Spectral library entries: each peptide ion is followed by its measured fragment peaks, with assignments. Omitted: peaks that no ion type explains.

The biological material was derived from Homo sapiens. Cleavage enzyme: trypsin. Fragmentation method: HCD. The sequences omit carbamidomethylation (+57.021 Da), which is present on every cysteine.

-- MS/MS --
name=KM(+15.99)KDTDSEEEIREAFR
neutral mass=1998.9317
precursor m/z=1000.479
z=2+
# m/z | Height | annotation
112.088 | 8 | immonium R-NH3
120.082 | 5 | immonium F
157.109 | 7 | y1-H2O
158.094 | 6 | y1-NH3
175.120 | 100 | y1
212.141 | 26 | b2-CH4SO
276.140 | 13 | b2
322.189 | 6 | y2
340.236 | 12 | b3-CH4SO
393.227 | 44 | y3
455.264 | 10 | b4-CH4SO
460.206 | 7 | int. KDTD
504.262 | 6 | y4-H2O
522.270 | 20 | y4
556.315 | 6 | b5-CH4SO
661.349 | 7 | y5-NH3
671.340 | 40 | b6-CH4SO
678.367 | 5 | y5
735.341 | 9 | b6
741.349 | 5 | y12²⁺
758.376 | 4 | b7-CH4SO
774.433 | 9 | y6-NH3
791.460 | 20 | y6
887.418 | 10 | b8-CH4SO
902.489 | 4 | y7-H2O
903.471 | 5 | y7-NH3
920.503 | 10 | y7
968.477 | 19 | p-CH4SO²⁺
968.980 | 26 | p-CH4SO²⁺ iso1
1032.516 | 9 | y8-NH3
1049.544 | 9 | y8
1145.501 | 7 | b10-CH4SO
1161.558 | 6 | y9-NH3
1248.601 | 13 | y10-NH3
1265.618 | 27 | y10
1363.617 | 6 | y11-NH3
Match confidence: 0.99